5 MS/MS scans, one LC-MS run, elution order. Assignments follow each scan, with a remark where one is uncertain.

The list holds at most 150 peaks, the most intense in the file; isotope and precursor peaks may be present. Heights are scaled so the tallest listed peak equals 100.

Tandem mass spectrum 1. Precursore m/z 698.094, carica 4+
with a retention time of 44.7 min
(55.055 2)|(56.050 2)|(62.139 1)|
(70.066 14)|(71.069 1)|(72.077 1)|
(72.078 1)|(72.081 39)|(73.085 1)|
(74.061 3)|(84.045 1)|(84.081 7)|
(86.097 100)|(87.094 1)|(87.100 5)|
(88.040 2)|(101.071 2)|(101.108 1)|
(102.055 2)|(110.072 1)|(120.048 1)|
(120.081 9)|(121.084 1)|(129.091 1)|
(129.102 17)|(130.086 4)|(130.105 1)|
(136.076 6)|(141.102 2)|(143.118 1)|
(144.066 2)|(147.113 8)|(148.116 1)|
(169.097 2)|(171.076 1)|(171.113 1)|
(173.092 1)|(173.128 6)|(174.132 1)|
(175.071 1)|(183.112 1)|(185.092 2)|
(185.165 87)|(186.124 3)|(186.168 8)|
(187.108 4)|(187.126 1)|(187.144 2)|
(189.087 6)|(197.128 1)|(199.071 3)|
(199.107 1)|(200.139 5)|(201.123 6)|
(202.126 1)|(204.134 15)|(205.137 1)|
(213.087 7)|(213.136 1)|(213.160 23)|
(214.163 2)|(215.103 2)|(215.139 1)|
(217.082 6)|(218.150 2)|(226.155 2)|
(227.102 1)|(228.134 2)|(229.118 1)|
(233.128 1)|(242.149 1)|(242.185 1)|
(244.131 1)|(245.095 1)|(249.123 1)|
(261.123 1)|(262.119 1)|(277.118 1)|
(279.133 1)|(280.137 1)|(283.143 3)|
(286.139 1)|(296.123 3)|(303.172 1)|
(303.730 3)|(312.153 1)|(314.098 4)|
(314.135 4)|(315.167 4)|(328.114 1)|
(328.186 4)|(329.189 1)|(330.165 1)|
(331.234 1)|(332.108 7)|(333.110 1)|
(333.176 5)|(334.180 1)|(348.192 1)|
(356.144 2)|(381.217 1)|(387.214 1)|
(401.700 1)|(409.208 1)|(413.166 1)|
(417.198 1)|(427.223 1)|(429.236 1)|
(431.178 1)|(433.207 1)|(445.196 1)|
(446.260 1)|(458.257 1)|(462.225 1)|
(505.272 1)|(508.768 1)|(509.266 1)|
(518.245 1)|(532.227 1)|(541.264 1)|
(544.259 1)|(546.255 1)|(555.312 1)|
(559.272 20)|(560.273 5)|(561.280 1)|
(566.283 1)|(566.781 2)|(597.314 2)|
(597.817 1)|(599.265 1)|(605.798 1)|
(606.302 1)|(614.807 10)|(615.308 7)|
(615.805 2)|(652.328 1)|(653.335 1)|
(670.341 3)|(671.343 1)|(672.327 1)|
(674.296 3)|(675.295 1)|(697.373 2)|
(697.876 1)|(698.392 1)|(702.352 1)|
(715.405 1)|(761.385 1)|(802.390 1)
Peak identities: y1 at 147.113; y1(2+) at 74.061; y2 at 204.134; y3 at 333.176; y5 at 559.272; y6 at 674.296; y7 at 802.390; y7(2+) at 401.700; y9(2+) at 508.768; y10(2+) at 566.283; y11(2+) at 614.807; b2 at 213.160; b3 at 328.186; b4 at 429.236; b5 at 544.259; y1-H2O at 129.102; y1-NH3 at 130.086; y2-H2O at 186.124; y2-NH3 at 187.108; y3-H2O at 315.167; y4-NH3 at 445.196; y5-H2O at 541.264; y11-H2O(2+) at 605.798; a2 at 185.165; internal VA-CO at 143.118; internal VA at 171.113; internal LS-CO at 173.128; internal LS-H2O at 183.112; internal DP-CO at 185.092; internal TL-CO at 187.144; internal DT-CO at 189.087; internal TL-H2O at 197.128; internal DT-H2O at 199.071; internal PE-CO at 199.107; internal LS at 201.123; internal DP at 213.087; internal VD at 215.103; internal TL at 215.139; internal DT at 217.082; internal PE at 227.102; internal DL at 229.118; internal PY-CO at 233.128; internal LK at 242.185; internal KD at 244.131; internal PY at 261.123; internal VAD at 286.139; internal PDT-H2O at 296.123; internal TDL-H2O at 312.153; internal DTD-H2O at 314.098; internal PDT at 314.135; internal DPD at 328.114; internal TDL at 330.165; internal DTD at 332.108; internal PEE at 356.144; internal PEEG at 413.166; internal TDLS at 417.198; internal VDTD at 431.178; internal PYVAD at 546.255; internal PDTLK at 555.312; internal PDTLKD at 670.341; Imm-P at 70.066; Imm-V at 72.081; Imm-E-H2O at 84.045; Imm-K-NH3 at 84.081; Imm-L/I at 86.097; Imm-D at 88.040; Imm-K at 101.108; Imm-E at 102.055; Imm-Y at 136.076; Imm-P iso1 at 71.069; Imm-V iso1 at 73.085; Imm-L/I iso1 at 87.100; y1-H2O iso1 at 130.105; y1 iso1 at 148.116; internal LS-CO iso1 at 174.132; a2 iso1 at 186.168; y2-H2O iso1 at 187.126; internal LS iso1 at 202.126; y2 iso1 at 205.137; b2 iso1 at 214.163; b3 iso1 at 329.189; internal DTD iso1 at 333.110; y3 iso1 at 334.180; y9(2+) iso1 at 509.266; y5 iso1 at 560.273; y5 iso2 at 561.280; y10(2+) iso1 at 566.781; y11-H2O(2+) iso1 at 606.302; y11(2+) iso1 at 615.308; y11(2+) iso2 at 615.805; internal PDTLKD iso1 at 671.343; y6 iso1 at 675.295
Putative peptide: LVDTDLSDRPYVADPDTLKDPEEGK picked at isotope +1
Estimated probability: 90%
Modified residues: none
Formula: C120H190N30O46
Calculated mass: 2787.3450 Da
Explained intensity: 87%
Backbone bonds with an ion: 13 of 24
Residues whose order the peaks leave open: L1-V2, L6-D14, T17-L18, P21-E22

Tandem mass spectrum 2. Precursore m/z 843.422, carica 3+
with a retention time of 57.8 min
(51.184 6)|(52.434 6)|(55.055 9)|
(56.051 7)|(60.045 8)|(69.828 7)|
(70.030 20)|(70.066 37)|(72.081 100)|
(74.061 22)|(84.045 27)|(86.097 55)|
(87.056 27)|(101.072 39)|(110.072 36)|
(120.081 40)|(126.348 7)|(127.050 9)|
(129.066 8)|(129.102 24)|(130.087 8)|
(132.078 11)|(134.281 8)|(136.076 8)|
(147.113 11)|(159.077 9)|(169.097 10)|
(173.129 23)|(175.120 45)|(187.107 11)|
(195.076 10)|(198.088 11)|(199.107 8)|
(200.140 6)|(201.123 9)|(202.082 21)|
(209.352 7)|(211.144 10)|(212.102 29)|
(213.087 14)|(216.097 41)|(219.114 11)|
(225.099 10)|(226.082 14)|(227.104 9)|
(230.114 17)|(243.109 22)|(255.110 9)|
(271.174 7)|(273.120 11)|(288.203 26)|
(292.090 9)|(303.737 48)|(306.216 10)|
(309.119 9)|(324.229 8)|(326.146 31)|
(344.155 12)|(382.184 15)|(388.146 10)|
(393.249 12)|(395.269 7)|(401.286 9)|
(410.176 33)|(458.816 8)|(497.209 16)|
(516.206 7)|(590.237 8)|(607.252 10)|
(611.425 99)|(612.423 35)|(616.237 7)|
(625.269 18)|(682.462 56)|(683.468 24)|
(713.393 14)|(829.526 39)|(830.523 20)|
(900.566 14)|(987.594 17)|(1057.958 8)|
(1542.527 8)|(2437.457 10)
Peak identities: y1 at 175.120; y2 at 288.203; y3 at 401.286; y5 at 611.425; y5(2+) at 306.216; y6 at 682.462; y7 at 829.526; y8 at 900.566; y9 at 987.594; b2 at 202.082; b3 at 273.120; b4 at 410.176; b5 at 497.209; b6 at 625.269; y2-NH3 at 271.174; b3-H2O at 255.110; a1 at 60.045; a4 at 382.184; internal GT at 159.077; internal AP at 169.097; internal TV-CO at 173.129; internal VS at 187.107; internal SQ-H2O at 198.088; internal TV at 201.123; internal PL at 211.144; internal QT-H2O at 212.102; internal SQ at 216.097; internal AF at 219.114; internal HS at 225.099; internal QT at 230.114; internal NQ at 243.109; internal PLL at 324.229; internal TNQ-H2O at 326.146; internal TNQ at 344.155; internal NN(deam)GT at 388.146; Imm-P at 70.066; Imm-V at 72.081; Imm-T at 74.061; Imm-Q-NH3 at 84.045; Imm-L/I at 86.097; Imm-N at 87.056; Imm-Q at 101.072; Imm-H at 110.072; Imm-F at 120.081; y5 iso1 at 612.423; y6 iso1 at 683.468; y7 iso1 at 830.523
Putative peptide: SNAHSQSNN(deam)GTNQTVSAFAPLLLR
Estimated probability: 60%
Could also be: SNAHSQSNNGTN(deam)QTVSAFAPLLLR (15%); SNAHSQSN(deam)NGTNQTVSAFAPLLLR (10%); SNAHSQSNNGTNQ(deam)TVSAFAPLLLR (5%)
Taxon: Fructobacillus tropaeoli

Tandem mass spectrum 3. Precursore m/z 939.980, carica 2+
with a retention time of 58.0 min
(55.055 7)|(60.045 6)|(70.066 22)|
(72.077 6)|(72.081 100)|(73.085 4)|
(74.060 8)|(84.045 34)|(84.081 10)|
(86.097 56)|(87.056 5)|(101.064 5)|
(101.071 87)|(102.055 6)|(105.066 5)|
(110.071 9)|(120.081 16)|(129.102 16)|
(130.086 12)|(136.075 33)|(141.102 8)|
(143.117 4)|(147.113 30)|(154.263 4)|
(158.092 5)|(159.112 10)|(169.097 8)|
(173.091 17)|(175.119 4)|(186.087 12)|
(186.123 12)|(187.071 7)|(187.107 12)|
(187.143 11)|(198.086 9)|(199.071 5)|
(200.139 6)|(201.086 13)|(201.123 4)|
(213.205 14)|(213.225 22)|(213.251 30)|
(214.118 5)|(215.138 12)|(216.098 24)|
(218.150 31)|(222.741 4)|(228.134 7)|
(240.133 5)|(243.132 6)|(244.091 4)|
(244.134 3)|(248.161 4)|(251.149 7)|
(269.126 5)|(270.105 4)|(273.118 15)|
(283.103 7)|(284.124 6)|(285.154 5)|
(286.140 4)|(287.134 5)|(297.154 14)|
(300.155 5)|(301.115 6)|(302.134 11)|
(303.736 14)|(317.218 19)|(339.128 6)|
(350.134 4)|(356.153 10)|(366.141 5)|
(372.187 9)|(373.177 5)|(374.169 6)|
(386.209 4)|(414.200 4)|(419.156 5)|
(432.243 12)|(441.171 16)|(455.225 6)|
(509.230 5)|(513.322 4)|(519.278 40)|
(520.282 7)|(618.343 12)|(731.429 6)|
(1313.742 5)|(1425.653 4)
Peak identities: y1 at 147.113; y2 at 218.150; y3 at 317.218; y4 at 432.243; y5 at 519.278; y6 at 618.343; y7 at 731.429; b2 at 187.107; b4 at 372.187; y1-H2O at 129.102; y1-NH3 at 130.086; y2-H2O at 200.139; y2-NH3 at 201.123; b2-H2O at 169.097; b3-H2O at 297.154; b5-H2O at 455.225; a2 at 159.112; internal QGT-H2O at 269.126; internal SQG at 273.118; internal VSD-H2O at 284.124; internal NGL at 285.154; internal DVA at 286.140; internal QGT at 287.134; internal GLE at 300.155; internal VSD at 302.134; internal SQGT at 374.169; internal NGLE at 414.200; Imm-S at 60.045; Imm-V at 72.081; Imm-T at 74.060; Imm-E-H2O at 84.045; Imm-K-NH3 at 84.081; Imm-L/I at 86.097; Imm-N at 87.056; Imm-Q at 101.071; Imm-E at 102.055; Imm-F at 120.081; Imm-V iso1 at 73.085; y5 iso1 at 520.282
Putative peptide: VSQGTNGLEFDLVSDVAK
Estimated probability: 99%
Modified residues: none
Formula: C81H131N21O30
Calculated mass: 1877.9371 Da
Explained intensity: 59%
Backbone bonds with an ion: 9 of 17
Taxon: Fructobacillus tropaeoli
Residues whose order the peaks leave open: V1-S2, Q3-G4, T5-D11

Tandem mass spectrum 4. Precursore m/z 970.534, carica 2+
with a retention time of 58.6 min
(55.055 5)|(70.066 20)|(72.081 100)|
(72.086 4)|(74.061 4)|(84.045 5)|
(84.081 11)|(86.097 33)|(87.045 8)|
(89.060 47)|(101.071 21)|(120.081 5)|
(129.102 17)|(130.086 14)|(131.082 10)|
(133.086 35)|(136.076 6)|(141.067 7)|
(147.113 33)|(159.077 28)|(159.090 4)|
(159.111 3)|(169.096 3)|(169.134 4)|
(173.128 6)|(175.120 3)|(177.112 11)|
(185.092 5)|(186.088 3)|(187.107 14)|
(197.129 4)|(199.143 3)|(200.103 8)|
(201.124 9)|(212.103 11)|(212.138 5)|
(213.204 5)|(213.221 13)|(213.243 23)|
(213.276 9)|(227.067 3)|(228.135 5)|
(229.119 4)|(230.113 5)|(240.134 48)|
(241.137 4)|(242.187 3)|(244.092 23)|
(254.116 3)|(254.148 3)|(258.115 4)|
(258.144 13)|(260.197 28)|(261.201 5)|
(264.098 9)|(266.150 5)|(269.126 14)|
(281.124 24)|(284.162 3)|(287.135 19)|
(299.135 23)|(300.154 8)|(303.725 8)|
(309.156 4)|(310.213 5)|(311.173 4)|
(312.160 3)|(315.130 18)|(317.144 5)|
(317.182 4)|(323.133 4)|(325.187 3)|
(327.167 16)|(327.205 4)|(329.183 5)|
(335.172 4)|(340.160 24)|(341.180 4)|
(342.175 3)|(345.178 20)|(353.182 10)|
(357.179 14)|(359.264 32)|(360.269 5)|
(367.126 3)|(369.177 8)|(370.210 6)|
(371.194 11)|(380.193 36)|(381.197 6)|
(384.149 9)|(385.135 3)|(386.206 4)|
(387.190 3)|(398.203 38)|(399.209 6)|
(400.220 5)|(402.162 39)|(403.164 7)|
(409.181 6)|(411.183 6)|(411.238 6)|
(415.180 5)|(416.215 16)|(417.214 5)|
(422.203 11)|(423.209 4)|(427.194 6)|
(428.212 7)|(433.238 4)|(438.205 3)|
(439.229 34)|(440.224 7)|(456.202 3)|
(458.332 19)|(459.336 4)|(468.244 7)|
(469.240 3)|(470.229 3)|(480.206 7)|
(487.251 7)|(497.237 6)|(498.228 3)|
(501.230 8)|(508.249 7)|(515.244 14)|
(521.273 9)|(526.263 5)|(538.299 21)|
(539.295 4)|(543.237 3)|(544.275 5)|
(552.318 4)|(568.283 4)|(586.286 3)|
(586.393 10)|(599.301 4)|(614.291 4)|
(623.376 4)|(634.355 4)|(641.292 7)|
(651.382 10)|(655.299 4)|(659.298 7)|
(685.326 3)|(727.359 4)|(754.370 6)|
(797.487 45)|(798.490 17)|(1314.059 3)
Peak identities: y1 at 147.113; y2 at 260.197; y3 at 359.264; y4 at 458.332; y6 at 586.393; y8 at 797.487; b2 at 159.077; b3 at 258.144; b4 at 345.178; b5 at 416.215; b6 at 544.275; b7 at 659.298; y1-H2O at 129.102; y1-NH3 at 130.086; y2-H2O at 242.187; b2-H2O at 141.067; b3-H2O at 240.134; b4-H2O at 327.167; b5-H2O at 398.203; b6-H2O at 526.263; b7-H2O at 641.292; b8-H2O at 754.370; a2 at 131.082; a4 at 317.182; internal GAV at 228.135; internal PNG at 269.126; internal SAQ at 287.135; internal DIA at 300.154; internal AQD at 315.130; internal LPN at 325.187; internal GAVV at 327.205; internal PNGA at 340.160; internal NGAV at 342.175; internal QDI at 357.179; internal IADA at 371.194; internal VSAQ at 386.206; internal SAQD at 402.162; internal DIAD at 415.180; internal AQDI at 428.212; internal PNGAV at 439.229; internal PNGAVV at 538.299; Imm-P at 70.066; Imm-V at 72.081; Imm-T at 74.061; Imm-Q-NH3 at 84.045; Imm-K-NH3 at 84.081; Imm-L/I at 86.097; Imm-Q at 101.071; b3-H2O iso1 at 241.137; y2 iso1 at 261.201; y3 iso1 at 360.269; b5-H2O iso1 at 399.209; internal SAQD iso1 at 403.164; b5 iso1 at 417.214; y4 iso1 at 459.336; y8 iso1 at 798.490
Putative peptide: GTVSAQDIADALPNGAVVLK picked at isotope +1
Estimated probability: 99%
Modified residues: none
Formula: C84H143N23O29
Calculated mass: 1938.0422 Da
Explained intensity: 57%
Backbone bonds with an ion: 12 of 19
Taxon: Fructobacillus tropaeoli
Residues whose order the peaks leave open: G1-T2, I8-L12, P13-N14, G15-A16

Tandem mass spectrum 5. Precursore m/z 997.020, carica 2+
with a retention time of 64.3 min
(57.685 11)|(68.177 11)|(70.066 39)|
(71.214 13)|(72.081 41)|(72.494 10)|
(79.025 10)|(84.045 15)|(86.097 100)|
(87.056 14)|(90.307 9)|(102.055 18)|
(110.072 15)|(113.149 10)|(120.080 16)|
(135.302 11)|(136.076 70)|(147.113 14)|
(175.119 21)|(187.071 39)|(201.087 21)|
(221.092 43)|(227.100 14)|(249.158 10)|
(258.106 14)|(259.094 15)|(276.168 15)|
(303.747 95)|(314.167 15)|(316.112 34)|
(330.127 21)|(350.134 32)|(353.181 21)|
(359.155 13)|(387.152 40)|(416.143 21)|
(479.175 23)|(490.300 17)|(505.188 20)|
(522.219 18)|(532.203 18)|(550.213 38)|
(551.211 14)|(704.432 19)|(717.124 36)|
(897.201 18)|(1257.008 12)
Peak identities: y1 at 175.119; y2 at 276.168; y4 at 490.300; y6 at 704.432; b2 at 221.092; b3 at 350.134; b4 at 479.175; b5 at 550.213; b5-H2O at 532.203; a5 at 522.219; internal GE at 187.071; internal EA at 201.087; internal EE at 259.094; internal GEE at 316.112; internal EEA at 330.127; internal GEEA at 387.152; Imm-P at 70.066; Imm-V at 72.081; Imm-E-H2O at 84.045; Imm-L/I at 86.097; Imm-N at 87.056; Imm-E at 102.055; Imm-Y at 136.076
Putative peptide: YGEEAISNPVIDTLTLTR picked at isotope +1
Estimated probability: 90%
Modified residues: none
Formula: C87H142N22O31
Calculated mass: 1991.0211 Da
Explained intensity: 62%
Backbone bonds with an ion: 8 of 17
Taxon: Fructobacillus tropaeoli
Residues whose order the peaks leave open: Y1-G2, I6-D12, T13-L14, T15-L16

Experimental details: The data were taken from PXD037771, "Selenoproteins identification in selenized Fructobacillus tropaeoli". Sample organism: Fructobacillus tropaeoli. Recorded for this sample: strain: CRL 2034; material: cell-free extract; medium: MRSf; time: 24 h growth; extract: size-exclusion chromatography selenium peak fraction, trypsin digest. Cleavage enzyme: trypsin. These are HCD spectra acquired on Q Exactive HF.